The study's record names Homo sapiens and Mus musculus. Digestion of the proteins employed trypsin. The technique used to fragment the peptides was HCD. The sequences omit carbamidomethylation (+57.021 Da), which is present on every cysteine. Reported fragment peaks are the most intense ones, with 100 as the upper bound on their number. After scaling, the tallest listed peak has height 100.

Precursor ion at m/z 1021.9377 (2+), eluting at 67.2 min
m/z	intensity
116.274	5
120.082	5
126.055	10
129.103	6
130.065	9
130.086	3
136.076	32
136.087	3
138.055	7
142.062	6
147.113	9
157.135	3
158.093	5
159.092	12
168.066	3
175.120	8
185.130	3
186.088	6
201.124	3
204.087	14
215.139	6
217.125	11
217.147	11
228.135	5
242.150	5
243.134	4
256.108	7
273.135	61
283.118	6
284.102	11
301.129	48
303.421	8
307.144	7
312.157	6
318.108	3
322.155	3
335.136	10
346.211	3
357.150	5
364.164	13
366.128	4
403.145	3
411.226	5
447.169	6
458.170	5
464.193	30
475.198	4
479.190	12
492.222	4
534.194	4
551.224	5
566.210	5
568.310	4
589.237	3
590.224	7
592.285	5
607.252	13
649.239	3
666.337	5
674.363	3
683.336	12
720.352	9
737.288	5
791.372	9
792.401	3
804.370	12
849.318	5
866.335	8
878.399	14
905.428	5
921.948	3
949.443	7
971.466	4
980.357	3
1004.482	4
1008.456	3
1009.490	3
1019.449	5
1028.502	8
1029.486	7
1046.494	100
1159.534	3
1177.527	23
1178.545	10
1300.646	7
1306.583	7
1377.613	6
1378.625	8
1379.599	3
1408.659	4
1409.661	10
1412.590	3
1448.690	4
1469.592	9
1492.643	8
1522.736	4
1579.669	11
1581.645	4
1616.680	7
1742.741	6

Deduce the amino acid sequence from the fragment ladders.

Precursor neutral mass is 2041.861 Da (m/z 1021.9377, charge state 2+).

The y ions, taken from the C-terminus, build up from water plus a proton (19.018):
y1 147.113: +128.095 = K
y2 307.144: +160.031 = C(+57.02)
y3 364.164: +57.020 = G
y4 479.190: +115.026 = D
y5 607.252: +128.062 = Q
y7 791.372: +184.120 = a gap that could be A + L/I
y8 878.399: +87.027 = S
y9 949.443: +71.044 = A
y10 1046.494: +97.051 = P
y11 1177.527: +131.033 = M
y12 1306.583: +129.056 = E
y13 1377.613: +71.030 = A
y14 1492.643: +115.030 = D
y15 1579.669: +87.026 = S
y16 1742.741: +163.072 = Y
From the final y ion to the full peptide (MH+): 300.13 = a gap that could be H + Y, or N + W

b series, N-terminal end first, starting from the mass of a proton (1.007):
b2 301.129: +300.122 = a gap that could be H + Y, or N + W
b3 464.193: +163.064 = Y
b4 551.224: +87.031 = S
b(n) 737.288: +186.064 = a gap that could be W, or A + D, or E + G
b(n) 866.335: +129.047 = E

Partial sequence: [gap 300.122]YSDAEMPAS[gap 184.120]QDGCK.

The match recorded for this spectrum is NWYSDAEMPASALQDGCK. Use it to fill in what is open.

The gap of 300.122 is NW, calculated 300.122.
The gap of 184.120 is AL, calculated 184.121.
Calculated mass 2041.851 Da; observed 2041.861 Da.

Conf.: confident
Peaks accounted for: y(10) = 1046.494, a(2) = 273.135, b(2) = 301.129, immonium Y = 136.076, b(3) = 464.193, y(11) = 1177.527, y(8) = 878.399, y(3) = 364.164, y(5) = 607.252, immonium W = 159.092, y(4) = 479.190, y(15) = 1579.669, b(2)-NH3 = 284.102, y(1) = 147.113, y(7) = 791.372, y(13) isotope = 1378.625, b(7) = 866.335, y(14) = 1492.643, y(5)-NH3 = 590.224, y(12) = 1306.583, y(2) = 307.144, y(9) = 949.443, y(13) = 1377.613, b(2)-H2O = 283.118, y(16) = 1742.741, b(3)-NH3 = 447.169, y(1)-H2O = 129.103, b(4) = 551.224, b(6) = 737.288, internal LQ = 242.150, internal PASALQ = 568.310, internal YSD = 366.128, b(4)-NH3 = 534.194, y(11)-H2O = 1159.534, b(8)-NH3 = 980.357, internal SDAE = 403.145, y(1)-NH3 = 130.086, y(5)-H2O = 589.237, internal AL-CO = 157.135, internal AL = 185.130